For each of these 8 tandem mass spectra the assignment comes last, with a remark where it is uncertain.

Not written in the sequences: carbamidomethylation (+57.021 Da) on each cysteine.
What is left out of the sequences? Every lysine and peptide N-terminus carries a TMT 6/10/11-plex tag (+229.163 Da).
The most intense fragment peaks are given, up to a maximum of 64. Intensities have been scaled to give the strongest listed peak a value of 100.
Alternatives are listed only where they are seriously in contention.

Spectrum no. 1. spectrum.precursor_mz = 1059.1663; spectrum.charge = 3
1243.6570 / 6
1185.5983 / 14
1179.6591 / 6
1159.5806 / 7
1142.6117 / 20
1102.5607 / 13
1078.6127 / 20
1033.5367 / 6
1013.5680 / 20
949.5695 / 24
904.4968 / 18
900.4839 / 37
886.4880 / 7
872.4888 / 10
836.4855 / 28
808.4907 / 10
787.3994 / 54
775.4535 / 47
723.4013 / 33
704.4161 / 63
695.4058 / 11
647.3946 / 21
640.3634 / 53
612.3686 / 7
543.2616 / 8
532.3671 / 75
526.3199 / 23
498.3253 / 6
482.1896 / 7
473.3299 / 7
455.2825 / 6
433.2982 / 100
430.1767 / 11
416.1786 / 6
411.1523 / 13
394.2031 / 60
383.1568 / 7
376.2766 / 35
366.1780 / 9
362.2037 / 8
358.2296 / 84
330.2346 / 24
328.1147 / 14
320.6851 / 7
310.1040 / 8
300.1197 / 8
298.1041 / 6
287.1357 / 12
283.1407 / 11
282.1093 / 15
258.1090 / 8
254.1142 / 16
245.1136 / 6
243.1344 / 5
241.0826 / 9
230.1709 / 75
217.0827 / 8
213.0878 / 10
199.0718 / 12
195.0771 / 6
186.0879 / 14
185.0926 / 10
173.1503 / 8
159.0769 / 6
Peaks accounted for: 159.0769: internal TG, 186.0879: internal AN, 199.0718: internal ES-H2O, 217.0827: internal ES, 230.1709: tag ion, 243.1344: internal LE, 258.1090: internal QE, 283.1407: internal PAN, 287.1357: internal TGQ, 330.2346: a1, 358.2296: b1, 376.2766: y1, 416.1786: internal ETGQ, 430.1767: internal PANM(ox), 433.2982: y2, 455.2825: b2, 498.3253: a3, 526.3199: b3, 532.3671: y3, 543.2616: internal PANM(ox)I, 612.3686: a4, 640.3634: b4, 647.3946: y4, 704.4161: y5, 723.4013: b5-CH4SO, 775.4535: y6, 787.3994: b5, 836.4855: b6-CH4SO, 872.4888: a6, 886.4880: y7-H2O, 900.4839: b6, 904.4968: y7, 949.5695: b7-CH4SO, 1013.5680: b7, 1033.5367: y8, 1078.6127: b8-CH4SO, 1102.5607: y9-H3PO4, 1142.6117: b8, 1179.6591: b9-CH4SO, 1243.6570: b9
Peptide candidates:
* QPANM(ox)ILETGQESETTS(ph)EEAGDVGK, medium, 75%
* QPANM(ox)ILETGQES(ph)ETTSEEAGDVGK, very low, 10%
* QPANM(ox)ILETGQESET(ph)TSEEAGDVGK, very low, 5%
* QPANM(ox)ILETGQESETT(ph)SEEAGDVGK, very low, 5%
The doubt is over which residue is modified.

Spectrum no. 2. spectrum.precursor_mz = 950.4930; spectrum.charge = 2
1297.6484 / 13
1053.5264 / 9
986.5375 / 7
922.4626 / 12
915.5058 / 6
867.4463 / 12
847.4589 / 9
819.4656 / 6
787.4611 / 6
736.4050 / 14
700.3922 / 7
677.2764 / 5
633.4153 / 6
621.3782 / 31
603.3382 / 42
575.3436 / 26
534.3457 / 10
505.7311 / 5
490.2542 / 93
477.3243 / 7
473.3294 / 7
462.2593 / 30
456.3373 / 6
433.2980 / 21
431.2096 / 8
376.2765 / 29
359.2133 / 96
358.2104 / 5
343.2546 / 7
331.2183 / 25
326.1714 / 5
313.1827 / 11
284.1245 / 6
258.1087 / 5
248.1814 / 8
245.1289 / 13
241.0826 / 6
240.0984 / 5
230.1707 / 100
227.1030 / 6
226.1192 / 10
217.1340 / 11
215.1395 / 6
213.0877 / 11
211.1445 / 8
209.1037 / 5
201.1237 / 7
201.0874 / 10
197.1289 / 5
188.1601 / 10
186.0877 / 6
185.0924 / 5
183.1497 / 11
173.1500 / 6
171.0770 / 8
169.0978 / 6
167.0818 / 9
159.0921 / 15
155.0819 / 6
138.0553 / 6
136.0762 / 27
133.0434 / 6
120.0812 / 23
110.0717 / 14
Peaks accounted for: 120.0812: immonium F, 159.0921: immonium W, 183.1497: internal LP-CO, 211.1445: internal LP, 217.1340: internal ML-CO, 230.1707: tag ion, 245.1289: internal ML, 331.2183: a1, 358.2104: internal LPF, 359.2133: b1, 376.2765: y1, 431.2096: internal PFW, 433.2980: y2, 462.2593: a2, 490.2542: b2, 534.3457: y3, 575.3436: a3, 603.3382: b3, 621.3782: y4, 677.2764: internal PFWMN(deam), 700.3922: b4, 736.4050: y5, 819.4656: a5, 847.4589: b5, 867.4463: y6, 1053.5264: y7, 1297.6484: y9
Peptide candidates:
* EMLPFWMN(deam)STGK, high, 99%

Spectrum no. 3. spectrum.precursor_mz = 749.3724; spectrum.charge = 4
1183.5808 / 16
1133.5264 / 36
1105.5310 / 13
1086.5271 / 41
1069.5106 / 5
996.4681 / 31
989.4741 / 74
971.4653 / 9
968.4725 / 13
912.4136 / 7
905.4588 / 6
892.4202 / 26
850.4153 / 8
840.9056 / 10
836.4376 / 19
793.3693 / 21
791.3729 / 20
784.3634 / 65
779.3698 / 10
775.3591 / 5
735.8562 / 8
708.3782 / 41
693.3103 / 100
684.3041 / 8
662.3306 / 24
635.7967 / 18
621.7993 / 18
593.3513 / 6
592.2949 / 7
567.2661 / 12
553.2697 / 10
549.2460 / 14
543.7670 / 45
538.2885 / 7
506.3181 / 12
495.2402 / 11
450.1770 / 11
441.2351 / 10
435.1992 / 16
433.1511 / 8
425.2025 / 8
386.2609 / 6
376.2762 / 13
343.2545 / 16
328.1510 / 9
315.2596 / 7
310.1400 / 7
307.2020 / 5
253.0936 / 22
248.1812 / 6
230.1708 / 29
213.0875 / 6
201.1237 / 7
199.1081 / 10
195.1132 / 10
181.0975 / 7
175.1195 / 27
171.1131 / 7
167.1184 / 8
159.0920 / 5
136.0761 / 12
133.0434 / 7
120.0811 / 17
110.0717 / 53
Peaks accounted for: 110.0717: immonium H, 133.0434: immonium C(cam), 136.0761: immonium Y, 167.1184: internal PP-CO, 171.1131: internal PT-CO, 175.1195: y1, 181.0975: internal PT-H2O, 195.1132: internal PP, 199.1081: internal PT, 201.1237: internal LS, 230.1708: tag ion, 253.0936: internal HN(deam), 310.1400: internal PTE-H2O, 315.2596: a1, 328.1510: internal PTE, 343.2545: b1, 425.2025: internal PPTE, 433.1511: y3-NH3, 441.2351: internal PTEL, 450.1770: y3, 495.2402: y8^2, 506.3181: b2, 538.2885: internal PPTEL, 543.7670: y9^2, 549.2460: y4, 567.2661: b7^2, 592.2949: y10^2, 593.3513: b3, 635.7967: b8^2, 662.3306: y5, 684.3041: b9-H2O^2, 693.3103: b9^2, 708.3782: b4, 784.3634: b11-H2O^2, 791.3729: y6, 793.3693: b11^2, 836.4376: b5, 840.9056: b12-H2O^2, 892.4202: y7, 968.4725: a6, 971.4653: y8-H2O, 989.4741: y8, 996.4681: b6, 1086.5271: y9, 1105.5310: a7, 1133.5264: b7, 1183.5808: y10
Peptide candidates:
* LYSDQCHHN(deam)LSLLPPPTELVCN(deam)R, fairly high, 90%

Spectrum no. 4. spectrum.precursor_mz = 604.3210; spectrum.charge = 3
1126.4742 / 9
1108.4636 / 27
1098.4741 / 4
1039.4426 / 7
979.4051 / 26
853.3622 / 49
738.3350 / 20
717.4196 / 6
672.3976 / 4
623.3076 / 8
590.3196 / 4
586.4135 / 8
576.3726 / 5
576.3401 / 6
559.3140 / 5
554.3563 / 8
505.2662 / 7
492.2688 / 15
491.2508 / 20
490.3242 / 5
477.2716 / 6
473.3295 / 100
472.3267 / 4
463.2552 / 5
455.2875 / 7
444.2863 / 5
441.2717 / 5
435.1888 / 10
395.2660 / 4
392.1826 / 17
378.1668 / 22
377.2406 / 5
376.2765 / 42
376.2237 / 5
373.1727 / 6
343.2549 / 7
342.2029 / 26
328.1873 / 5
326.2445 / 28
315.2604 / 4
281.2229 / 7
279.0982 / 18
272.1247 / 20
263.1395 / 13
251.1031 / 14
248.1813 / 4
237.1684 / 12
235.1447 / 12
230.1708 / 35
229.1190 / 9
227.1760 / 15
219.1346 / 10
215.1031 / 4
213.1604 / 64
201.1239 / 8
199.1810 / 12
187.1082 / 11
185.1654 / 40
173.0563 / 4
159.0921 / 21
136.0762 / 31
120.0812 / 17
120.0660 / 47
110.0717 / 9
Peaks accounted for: 120.0812: immonium F, 159.0921: immonium W, 230.1708: tag ion, 237.1684: y2^2, 376.2765: y1, 377.2406: b1, 473.3295: y2, 492.2688: b2, 586.4135: y3, 623.3076: b3, 738.3350: b4, 853.3622: b5, 1039.4426: b6, 1098.4741: a7, 1108.4636: b7-H2O, 1126.4742: b7
Peptide candidates:
* FDMDN(deam)WSVIPK, high, 99%

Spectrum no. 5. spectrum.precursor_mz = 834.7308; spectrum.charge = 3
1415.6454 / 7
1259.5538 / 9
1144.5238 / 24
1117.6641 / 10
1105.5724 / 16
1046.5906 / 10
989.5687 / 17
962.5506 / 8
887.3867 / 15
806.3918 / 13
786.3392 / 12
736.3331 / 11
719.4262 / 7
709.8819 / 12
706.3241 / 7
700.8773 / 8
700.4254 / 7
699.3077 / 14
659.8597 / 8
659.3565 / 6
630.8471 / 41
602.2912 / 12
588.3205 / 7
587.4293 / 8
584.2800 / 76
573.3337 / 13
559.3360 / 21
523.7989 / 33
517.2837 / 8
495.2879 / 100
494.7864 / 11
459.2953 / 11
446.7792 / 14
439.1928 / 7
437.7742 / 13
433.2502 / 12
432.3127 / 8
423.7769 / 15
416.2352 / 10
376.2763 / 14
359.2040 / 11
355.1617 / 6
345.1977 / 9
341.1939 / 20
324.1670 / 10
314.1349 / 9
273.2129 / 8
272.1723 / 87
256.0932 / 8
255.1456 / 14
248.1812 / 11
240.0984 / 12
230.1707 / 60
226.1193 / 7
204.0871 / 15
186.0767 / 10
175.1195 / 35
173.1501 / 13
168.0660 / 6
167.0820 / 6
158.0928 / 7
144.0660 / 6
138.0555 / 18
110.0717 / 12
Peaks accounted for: no assignments
Peptide candidates: not identified

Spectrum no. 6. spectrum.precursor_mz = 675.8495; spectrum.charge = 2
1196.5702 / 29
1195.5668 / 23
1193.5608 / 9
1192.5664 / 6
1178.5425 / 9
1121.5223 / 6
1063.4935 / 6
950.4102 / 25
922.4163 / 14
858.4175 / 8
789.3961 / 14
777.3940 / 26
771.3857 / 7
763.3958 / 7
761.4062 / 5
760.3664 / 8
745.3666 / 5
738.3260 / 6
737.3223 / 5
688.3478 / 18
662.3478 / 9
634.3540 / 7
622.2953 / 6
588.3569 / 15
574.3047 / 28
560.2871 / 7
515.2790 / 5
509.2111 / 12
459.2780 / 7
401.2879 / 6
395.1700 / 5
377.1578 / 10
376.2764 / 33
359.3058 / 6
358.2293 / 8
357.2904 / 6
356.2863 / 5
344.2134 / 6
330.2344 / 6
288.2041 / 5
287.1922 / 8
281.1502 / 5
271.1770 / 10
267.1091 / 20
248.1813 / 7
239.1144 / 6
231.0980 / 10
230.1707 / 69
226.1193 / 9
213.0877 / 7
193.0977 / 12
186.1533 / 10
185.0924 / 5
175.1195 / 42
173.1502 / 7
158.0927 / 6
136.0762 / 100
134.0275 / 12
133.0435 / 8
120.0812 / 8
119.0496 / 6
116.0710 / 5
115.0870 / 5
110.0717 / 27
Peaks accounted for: 133.0435: immonium C(cam), 158.0927: y1-NH3, 175.1195: y1, 230.1707: tag ion, 271.1770: y2-NH3, 287.1922: b1, 288.2041: y2, 330.2344: a2, 358.2293: b2, 401.2879: y3, 459.2780: b3, 574.3047: b4, 760.3664: y6-NH3, 777.3940: y6, 922.4163: a7, 950.4102: b7, 1063.4935: b8
Peptide candidates:
* GATN(deam)N(deam)TCIIR, high, 99%

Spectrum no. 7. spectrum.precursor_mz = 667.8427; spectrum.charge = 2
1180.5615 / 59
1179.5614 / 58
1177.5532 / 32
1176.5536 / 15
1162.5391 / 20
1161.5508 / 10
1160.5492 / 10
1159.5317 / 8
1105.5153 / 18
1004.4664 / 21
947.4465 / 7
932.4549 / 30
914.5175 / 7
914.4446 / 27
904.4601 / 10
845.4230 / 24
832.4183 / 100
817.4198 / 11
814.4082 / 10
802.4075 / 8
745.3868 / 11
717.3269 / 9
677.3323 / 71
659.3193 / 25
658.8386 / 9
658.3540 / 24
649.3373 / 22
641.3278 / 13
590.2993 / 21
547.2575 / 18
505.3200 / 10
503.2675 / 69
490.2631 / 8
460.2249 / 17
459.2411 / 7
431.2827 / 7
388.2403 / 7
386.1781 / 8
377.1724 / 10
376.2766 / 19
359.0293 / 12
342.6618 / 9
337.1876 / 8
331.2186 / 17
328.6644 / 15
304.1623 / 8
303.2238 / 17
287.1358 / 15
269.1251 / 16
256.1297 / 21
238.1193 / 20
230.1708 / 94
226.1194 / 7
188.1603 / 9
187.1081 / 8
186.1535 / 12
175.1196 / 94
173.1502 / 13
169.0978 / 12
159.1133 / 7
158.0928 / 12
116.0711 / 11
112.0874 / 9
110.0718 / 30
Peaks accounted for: 112.0874: immonium R-NH3, 158.0928: y1-NH3, 159.1133: internal SV-CO, 169.0978: internal PA, 175.1196: y1, 187.1081: internal SV, 230.1708: tag ion, 238.1193: internal SPA-H2O, 256.1297: internal SPA, 287.1358: y2-NH3, 303.2238: a1, 304.1623: y2, 331.2186: b1, 388.2403: b2, 490.2631: y4, 503.2675: b3, 590.2993: b4, 641.3278: y6-NH3, 649.3373: a5, 658.3540: y6, 658.8386: precursor-H2O^2, 677.3323: b5, 745.3868: y7, 814.4082: y8-H2O, 817.4198: a7, 832.4183: y8, 845.4230: b7, 904.4601: a8, 914.4446: b8-H2O, 932.4549: b8, 947.4465: y9, 1004.4664: y10
Peptide candidates:
* TGN(deam)SSPASVER, high, 99%

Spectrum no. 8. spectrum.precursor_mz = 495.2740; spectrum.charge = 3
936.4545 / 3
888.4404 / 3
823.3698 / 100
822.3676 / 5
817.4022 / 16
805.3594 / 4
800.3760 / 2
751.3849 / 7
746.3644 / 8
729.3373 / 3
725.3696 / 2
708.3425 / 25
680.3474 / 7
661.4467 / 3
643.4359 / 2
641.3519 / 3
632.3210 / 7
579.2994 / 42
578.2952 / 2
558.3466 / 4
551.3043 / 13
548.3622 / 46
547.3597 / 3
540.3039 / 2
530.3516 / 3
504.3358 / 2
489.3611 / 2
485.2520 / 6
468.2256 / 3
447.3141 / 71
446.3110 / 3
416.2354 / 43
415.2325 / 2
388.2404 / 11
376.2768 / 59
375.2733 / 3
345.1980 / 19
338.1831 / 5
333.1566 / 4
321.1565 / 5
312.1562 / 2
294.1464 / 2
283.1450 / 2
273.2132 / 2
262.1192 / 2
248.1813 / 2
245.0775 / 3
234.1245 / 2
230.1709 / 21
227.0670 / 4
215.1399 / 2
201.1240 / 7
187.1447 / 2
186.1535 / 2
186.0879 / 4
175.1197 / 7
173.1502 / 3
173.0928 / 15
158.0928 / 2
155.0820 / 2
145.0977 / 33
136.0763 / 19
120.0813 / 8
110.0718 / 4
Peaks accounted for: 136.0763: immonium Y, 145.0977: internal TA-CO, 155.0820: internal TA-H2O, 173.0928: internal TA, 187.1447: internal LT-CO, 215.1399: internal LT, 227.0670: internal EN(deam)-H2O, 230.1709: tag ion, 245.0775: internal EN(deam), 345.1980: b1, 376.2768: y1, 388.2404: a2, 416.2354: b2, 447.3141: y2, 530.3516: y3-H2O, 548.3622: y3, 551.3043: a3, 579.2994: b3, 643.4359: y4-H2O, 661.4467: y4, 680.3474: a4, 708.3425: b4, 805.3594: b5-H2O, 823.3698: b5, 936.4545: b6
Peptide candidates:
* DAYEN(deam)LTAK, high, 99%

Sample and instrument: Species of origin: Mus musculus.